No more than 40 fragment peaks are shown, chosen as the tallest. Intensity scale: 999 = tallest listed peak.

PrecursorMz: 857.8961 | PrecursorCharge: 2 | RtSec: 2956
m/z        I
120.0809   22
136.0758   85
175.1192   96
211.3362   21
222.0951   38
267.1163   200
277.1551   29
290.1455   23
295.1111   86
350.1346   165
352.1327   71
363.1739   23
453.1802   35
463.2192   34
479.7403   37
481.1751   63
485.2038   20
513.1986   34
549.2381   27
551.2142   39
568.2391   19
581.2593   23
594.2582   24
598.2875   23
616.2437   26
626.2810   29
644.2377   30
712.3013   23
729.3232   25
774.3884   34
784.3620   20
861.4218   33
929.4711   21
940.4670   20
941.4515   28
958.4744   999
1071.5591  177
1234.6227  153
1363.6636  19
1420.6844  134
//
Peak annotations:
175.1192 → y1 +R
290.1455 → y2 +D
774.3884 → y6
861.4218 → y7 +S
958.4744 → y8 +P
479.7403 → y8^2
1071.5591 → y9 +L
1234.6227 → y10 +Y
1363.6636 → y11 +E
1420.6844 → y12 +G
295.1111 → b2 +MY
352.1327 → b3 +G
481.1751 → b4 +E
644.2377 → b5 +Y
940.4670 → y8-H2O
941.4515 → y8-NH3
267.1163 → a2
453.1802 → a4
616.2437 → a5
277.1551 → YL internal
350.1346 → YGE internal
463.2192 → GEYL internal
513.1986 → YGEY internal
136.0758 → Y immonium
Possible identities:
* MYGEYLPSGQWIDR: very strong
Elemental formula: C78H111N19O23S
Explained intensity: 87%
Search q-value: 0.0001
Source protein: L-amino acid dehydrogenase (slr0782, Q55629)
Organism: Synechocystis sp.
Order not fixed by the main ion series: M1-Y2, G9-I12

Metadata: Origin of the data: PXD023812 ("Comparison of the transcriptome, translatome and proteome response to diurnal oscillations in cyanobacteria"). The sample was taken from Synechocystis sp. PCC 6803 substr. GT-I. Recorded for this sample: strain: PCC 6803 substrain GT-I; material: cells; medium: BG-11; setting: turbidostat photobioreactor, artificial day-night light regime, 7% CO2. Proteins were subjected to digestion with trypsin. Acquisition details: instrument Q Exactive HF, fragmentation HCD.